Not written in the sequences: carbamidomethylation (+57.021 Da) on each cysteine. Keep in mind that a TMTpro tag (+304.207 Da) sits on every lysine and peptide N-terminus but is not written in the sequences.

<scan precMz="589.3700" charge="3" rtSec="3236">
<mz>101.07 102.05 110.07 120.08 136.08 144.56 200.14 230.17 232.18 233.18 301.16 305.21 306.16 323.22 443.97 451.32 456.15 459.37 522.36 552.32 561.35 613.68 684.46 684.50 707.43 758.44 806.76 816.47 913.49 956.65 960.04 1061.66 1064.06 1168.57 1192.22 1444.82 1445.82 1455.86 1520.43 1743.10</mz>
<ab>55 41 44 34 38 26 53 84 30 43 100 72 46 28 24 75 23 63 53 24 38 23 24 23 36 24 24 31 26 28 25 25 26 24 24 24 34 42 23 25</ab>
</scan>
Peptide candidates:
1) MLRQIIGQAK [90%]
Modifications: only the fixed ones | Theoretical neutral mass: 1765.0893 Da | Precursor mass error: -0.7 ppm | Intensity explained: 23% | Backbone bonds with an ion: 4 of 9 | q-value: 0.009 | Order not shown by the fragments: M1-R3, Q4-I6, G7-Q8
Annotated peaks: y1 +K (451.32) | y2 +A (522.36) | y4 +GQ (707.43) | y7 +QII (1061.66) | b4-17 (816.47) | immonium Q (101.07) | intact tag (305.21)

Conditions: The material is from Homo sapiens. Sample conditions: run type: fraction series; extract: whole proteome (no phospho-enrichment); tmt channels: vehicle (DMSO) or ALK inhibitor (AL1), monoculture or coculture with fibroblasts, 4 replicates each; fraction: 11. The proteins had been digested by trypsin. Data were collected with HCD fragmentation on Q Exactive.